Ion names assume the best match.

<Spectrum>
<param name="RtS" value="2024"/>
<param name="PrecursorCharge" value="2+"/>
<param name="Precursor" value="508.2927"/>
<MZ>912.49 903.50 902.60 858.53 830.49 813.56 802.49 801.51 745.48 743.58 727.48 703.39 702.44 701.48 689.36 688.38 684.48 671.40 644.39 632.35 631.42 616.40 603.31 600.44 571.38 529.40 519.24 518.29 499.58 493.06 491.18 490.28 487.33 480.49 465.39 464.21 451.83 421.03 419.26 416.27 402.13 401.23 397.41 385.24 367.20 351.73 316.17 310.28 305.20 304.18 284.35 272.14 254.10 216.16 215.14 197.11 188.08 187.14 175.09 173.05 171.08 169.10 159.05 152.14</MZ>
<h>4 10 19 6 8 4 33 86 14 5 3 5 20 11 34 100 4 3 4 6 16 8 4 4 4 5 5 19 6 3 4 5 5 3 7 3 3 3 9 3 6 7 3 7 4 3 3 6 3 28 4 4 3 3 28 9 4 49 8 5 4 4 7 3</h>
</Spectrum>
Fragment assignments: 175.09 is y1, 187.14 is a2, 197.11 is b2-H2O, 215.14 is b2, 304.18 is y2, 310.28 is b3-H2O, 316.17 is y5 2+, 367.20 is b4-H2O, 385.24 is b4, 419.26 is y3, 518.29 is y4, 519.24 is y4 13C, 631.42 is y5, 632.35 is y5 13C, 671.40 is y6-NH3, 684.48 is a7, 688.38 is y6, 689.36 is y6 13C, 801.51 is y7, 802.49 is y7 13C, 902.60 is y8, 903.50 is y8 13C
Peptide call: LTIGLVDER (99%)
Modifications: none | Molecular formula: C44H78N12O15 | Error: -0.1 ppm | Order not fixed by the main ion series: none

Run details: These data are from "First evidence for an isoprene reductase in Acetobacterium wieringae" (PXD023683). Conditions of this sample: organism: enrichment culture (Acetobacterium wieringae and Comamonas sp.); material: cells; medium: H2/bicarbonate minimal medium; treatment: isoprene; time: 10 days. Proteins were digested with trypsin. The peptide ions were fragmented by HCD; the mass spectrometer was Orbitrap Fusion Lumos. MS2 resolution: low (0.5 m/z tolerance).